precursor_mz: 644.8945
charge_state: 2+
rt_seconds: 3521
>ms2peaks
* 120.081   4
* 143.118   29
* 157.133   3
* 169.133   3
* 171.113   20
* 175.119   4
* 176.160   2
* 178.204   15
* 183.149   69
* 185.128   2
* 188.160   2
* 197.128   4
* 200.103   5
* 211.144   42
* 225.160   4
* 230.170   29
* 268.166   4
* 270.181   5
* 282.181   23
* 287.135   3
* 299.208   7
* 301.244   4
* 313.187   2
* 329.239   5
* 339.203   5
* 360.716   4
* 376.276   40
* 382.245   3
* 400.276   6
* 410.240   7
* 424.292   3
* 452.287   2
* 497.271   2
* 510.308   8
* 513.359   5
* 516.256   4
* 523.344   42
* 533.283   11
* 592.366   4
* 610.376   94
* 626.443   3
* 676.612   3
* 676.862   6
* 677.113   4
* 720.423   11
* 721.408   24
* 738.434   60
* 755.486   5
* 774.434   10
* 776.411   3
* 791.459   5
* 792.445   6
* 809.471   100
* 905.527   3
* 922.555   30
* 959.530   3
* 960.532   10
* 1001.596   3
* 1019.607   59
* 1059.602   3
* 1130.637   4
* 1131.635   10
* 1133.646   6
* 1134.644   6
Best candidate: GIVPLAQSFK[TMT6plex] [very strong]
Formula: C58[13C]4H102N13[15N]O15 | Theoretical neutral mass: 1287.7754 Da | Intensity explained: 82% | Backbone bonds with an ion: 8 of 9 | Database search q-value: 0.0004 | Observed mass: 1287.774 Da | Stretches of unproven order: G1-I2
Labelled peaks: 809.47 -> y5, 610.38 -> y3, 183.15 -> internal PL-CO, 738.43 -> y4, 1019.61 -> y7, 211.14 -> internal PL, 523.34 -> y2, 376.28 -> y1, 922.56 -> y6, 143.12 -> a2, 230.17 -> cleaved tag, 721.41 -> y4-NH3, 282.18 -> internal PLA, 171.11 -> b2, 720.42 -> y4-H2O, 510.31 -> y7++, 410.24 -> internal PLAQ, 792.45 -> y5-NH3, 200.10 -> internal AQ, 791.46 -> y5-H2O, 270.18 -> b3, 120.08 -> imm(F), 592.37 -> y3-H2O, 197.13 -> internal VP, 1001.60 -> y7-H2O, 169.13 -> internal VP-CO, 287.14 -> internal AQS, 157.13 -> internal LA-CO, 905.53 -> y6-NH3, 185.13 -> internal LA, 497.27 -> internal PLAQS, 313.19 -> internal LAQ

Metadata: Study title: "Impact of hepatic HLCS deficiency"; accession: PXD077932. The sample material stems from Mus musculus. Sample conditions: run type: fraction series; material: liver; genotype: Hlcs floxed; time: 24 h fasted; tmt mix: eGFP-injected control and iCre-injected Hlcs liver knockout; fraction: 7. Proteins were cut into peptides with trypsin. Tandem mass spectra were obtained on Orbitrap Fusion Lumos by means of HCD fragmentation.